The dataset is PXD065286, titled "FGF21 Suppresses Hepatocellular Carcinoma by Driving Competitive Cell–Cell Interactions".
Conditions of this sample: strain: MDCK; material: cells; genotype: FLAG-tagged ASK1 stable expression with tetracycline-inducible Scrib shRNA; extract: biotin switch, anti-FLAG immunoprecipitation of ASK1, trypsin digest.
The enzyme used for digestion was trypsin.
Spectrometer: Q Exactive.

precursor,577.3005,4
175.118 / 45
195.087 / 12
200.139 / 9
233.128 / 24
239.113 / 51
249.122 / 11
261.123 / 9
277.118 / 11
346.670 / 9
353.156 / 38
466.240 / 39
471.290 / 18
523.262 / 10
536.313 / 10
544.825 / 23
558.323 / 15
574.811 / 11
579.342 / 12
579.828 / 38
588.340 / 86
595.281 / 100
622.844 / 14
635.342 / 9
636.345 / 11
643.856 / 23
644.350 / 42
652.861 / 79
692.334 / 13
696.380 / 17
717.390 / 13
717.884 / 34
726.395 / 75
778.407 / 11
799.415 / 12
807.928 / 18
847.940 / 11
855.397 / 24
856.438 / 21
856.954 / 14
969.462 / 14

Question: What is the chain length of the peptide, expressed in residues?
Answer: Number of residues: 18.

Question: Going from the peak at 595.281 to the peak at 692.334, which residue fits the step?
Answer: Gap 97.053: proline (P), residue mass 97.053.

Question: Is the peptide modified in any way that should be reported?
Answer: No, none.

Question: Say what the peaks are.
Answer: y1 (175.118), int. PY-CO (233.128), b2 (239.113), int. FE-CO (249.122), int. PY (261.123), int. FE (277.118), b6 2+ (346.670), b3 (353.156), b4 (466.240), y7 2+ (471.290), y8-NH3 2+ (536.313), y8 2+ (544.825), y9-NH3 2+ (579.828), y9 2+ (588.340), b5 (595.281), y10-H2O 2+ (643.856), y10-NH3 2+ (644.350), y10 2+ (652.861), b6 (692.334), y11-H2O 2+ (717.390), y11-NH3 2+ (717.884), y11 2+ (726.395), y12-NH3 2+ (799.415), y12 2+ (807.928), y13-NH3 2+ (847.940), b7 (855.397)

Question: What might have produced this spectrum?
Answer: THNLEPYFESFINNLRRR (99%)

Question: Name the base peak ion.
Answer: The annotation at m/z 595.281 is b5, which stands for the first 5 residues (THNLE), charge 1+.

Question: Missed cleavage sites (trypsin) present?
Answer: The count is 2, after R16 and R17.